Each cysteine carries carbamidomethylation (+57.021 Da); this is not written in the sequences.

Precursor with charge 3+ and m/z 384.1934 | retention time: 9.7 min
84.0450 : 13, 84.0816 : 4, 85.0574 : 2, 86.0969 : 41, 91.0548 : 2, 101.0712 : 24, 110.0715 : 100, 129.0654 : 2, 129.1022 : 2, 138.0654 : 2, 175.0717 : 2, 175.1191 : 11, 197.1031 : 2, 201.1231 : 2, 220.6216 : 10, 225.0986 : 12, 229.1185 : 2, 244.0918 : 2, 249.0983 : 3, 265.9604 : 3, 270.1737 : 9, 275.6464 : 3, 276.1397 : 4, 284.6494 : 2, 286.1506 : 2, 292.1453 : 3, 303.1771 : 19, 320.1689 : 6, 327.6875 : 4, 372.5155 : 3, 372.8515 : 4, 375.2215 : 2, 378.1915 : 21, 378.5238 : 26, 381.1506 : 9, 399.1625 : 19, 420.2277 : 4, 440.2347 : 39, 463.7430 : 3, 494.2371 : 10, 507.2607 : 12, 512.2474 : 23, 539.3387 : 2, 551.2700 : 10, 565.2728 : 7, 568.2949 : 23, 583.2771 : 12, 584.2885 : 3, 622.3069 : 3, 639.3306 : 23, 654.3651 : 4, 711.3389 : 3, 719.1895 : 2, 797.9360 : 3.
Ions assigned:
  175.1191 y1 +R
  303.1771 y2 +Q
  440.2347 y3 +H
  220.6216 y3++
  568.2949 y4 +Q
  284.6494 y4++
  639.3306 y5 +A
  320.1689 y5++
  420.2277 y7++ +SL
  463.7430 y8++ +S
  507.2607 y9++ +S
  225.0986 b2 +HS
  399.1625 b4 +SS
  512.2474 b5 +L
  583.2771 b6 +A
  292.1453 b6++
  711.3389 b7 +Q
  286.1506 y2-NH3
  551.2700 y4-NH3
  276.1397 y4-NH3++
  622.3069 y5-NH3
  381.1506 b4-H2O
  494.2371 b5-H2O
  565.2728 b6-H2O
  197.1031 a2
  378.1915 p-H2O+++
  378.5238 p-NH3+++
  175.0717 int SS
  201.1231 int SL
  84.0450 immonium Q-NH3
  86.0969 immonium L/I
  101.0712 immonium Q
  110.0715 immonium H
Rank 1: HSSSLAQHQR (high, 99%)
Formula: C46H75N19O16
Calculated mass: 1149.5639 Da
Backbone bonds with an ion: 9 of 9
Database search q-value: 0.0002
Protein: Zinc finger protein 8 (ZNF8, P17098)
Location: 408-417
Organism: Homo sapiens
Measured neutral mass: 1149.558 Da
Order taken from the database: none

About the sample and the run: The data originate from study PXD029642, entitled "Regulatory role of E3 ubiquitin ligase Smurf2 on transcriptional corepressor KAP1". organism=Homo sapiens. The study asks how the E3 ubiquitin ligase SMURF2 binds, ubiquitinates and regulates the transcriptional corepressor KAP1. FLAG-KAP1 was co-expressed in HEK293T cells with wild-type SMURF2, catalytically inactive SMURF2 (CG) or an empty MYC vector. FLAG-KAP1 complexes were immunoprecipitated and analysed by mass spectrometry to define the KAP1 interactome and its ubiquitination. Conditions of this sample: strain: HEK293T; material: cells; genotype: FLAG-KAP1 overexpression. Cleaved with trypsin. Fragmentation by HCD; spectra measured on Q Exactive.